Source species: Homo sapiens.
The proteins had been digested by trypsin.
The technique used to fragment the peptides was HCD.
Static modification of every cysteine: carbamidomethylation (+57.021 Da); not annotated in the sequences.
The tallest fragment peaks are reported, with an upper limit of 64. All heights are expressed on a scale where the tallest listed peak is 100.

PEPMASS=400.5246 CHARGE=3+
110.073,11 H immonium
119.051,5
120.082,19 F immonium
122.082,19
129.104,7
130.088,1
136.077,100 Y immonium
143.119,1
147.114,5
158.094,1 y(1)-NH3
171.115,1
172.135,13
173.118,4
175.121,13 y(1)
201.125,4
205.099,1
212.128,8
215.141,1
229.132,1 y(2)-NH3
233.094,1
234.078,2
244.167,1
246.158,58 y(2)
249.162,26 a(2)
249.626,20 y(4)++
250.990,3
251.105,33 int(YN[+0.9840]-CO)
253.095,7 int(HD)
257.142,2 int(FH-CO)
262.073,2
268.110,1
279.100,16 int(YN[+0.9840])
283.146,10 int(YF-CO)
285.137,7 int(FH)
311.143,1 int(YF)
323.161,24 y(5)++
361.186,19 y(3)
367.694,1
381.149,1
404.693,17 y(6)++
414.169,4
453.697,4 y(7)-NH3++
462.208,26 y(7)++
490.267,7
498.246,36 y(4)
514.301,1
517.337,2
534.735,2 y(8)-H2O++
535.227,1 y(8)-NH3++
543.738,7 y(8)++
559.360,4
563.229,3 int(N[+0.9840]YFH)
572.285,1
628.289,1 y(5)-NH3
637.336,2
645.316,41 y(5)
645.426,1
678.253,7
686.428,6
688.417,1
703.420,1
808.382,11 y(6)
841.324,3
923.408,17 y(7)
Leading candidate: LYN[+0.9840]YFHDAR 99%
Error: +9.4 ppm | Backbone bonds with an ion: 8 of 8 | Protein: Aurora kinase C (AURKC, Q9UQB9) | Location: 106-114 | Protein's organism: Homo sapiens | Observed mass: 1198.552 Da | Residues whose order the peaks leave open: none